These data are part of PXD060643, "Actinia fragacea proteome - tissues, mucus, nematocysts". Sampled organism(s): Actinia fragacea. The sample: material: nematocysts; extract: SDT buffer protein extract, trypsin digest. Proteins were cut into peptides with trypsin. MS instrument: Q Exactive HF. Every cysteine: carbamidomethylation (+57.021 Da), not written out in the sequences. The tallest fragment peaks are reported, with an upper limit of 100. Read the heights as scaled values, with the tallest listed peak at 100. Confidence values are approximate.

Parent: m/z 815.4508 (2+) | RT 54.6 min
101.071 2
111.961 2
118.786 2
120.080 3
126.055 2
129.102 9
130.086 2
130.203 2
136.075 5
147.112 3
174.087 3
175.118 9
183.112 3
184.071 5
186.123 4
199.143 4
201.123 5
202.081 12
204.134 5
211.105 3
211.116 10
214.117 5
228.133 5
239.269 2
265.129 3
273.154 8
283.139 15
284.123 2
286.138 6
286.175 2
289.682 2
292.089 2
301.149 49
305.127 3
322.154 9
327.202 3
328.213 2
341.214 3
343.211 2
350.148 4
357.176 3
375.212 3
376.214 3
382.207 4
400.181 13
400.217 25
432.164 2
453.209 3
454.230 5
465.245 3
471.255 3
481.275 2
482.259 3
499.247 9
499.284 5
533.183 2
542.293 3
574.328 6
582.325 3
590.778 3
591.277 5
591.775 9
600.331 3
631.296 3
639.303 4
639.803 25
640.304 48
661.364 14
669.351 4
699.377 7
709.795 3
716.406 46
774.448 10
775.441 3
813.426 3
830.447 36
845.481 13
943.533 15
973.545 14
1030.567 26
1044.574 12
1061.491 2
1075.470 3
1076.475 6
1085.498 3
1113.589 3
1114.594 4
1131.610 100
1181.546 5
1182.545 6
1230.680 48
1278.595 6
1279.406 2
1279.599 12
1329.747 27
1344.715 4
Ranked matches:
  NSVVVTSINPPIYAR - confident, 99%
Modified residues: none
Calculated monoisotopic mass: 1628.8886 Da
Bond coverage: 9 of 14
Source protein: Uncharacterized protein LOC116298543 (LOC116298543, A0A6P8ICS9)
Neutral mass: 1628.887 Da
Residues whose order the peaks leave open: N1-S2, P10-A14
Identified fragments: y1 +R (175.118), y6 (716.406), y7 +N (830.447), y8 +I (943.533), y9 +S (1030.567), y10 +T (1131.610), y11 +V (1230.680), y12 +V (1329.747), b2 +NS (202.081), b3 +V (301.149), b4 +V (400.217), b5 +V (499.284), b6 +T (600.331), y6-NH3 (699.377), y7-NH3 (813.426), y10-NH3 (1114.594), b2-H2O (184.071), b3-H2O (283.139), b3-NH3 (284.123), b4-H2O (382.207), b5-H2O (481.275), b5-NH3 (482.259), b6-H2O (582.325), b7-H2O (669.351), a2 (174.087), a3 (273.154), int. VT-H2O (183.112), int. VV (199.143), int. VT (201.123), int. IN (228.133), int. SVV (286.175), int. PPIY (471.255), int. PPIYA (542.293), imm. Y (136.075)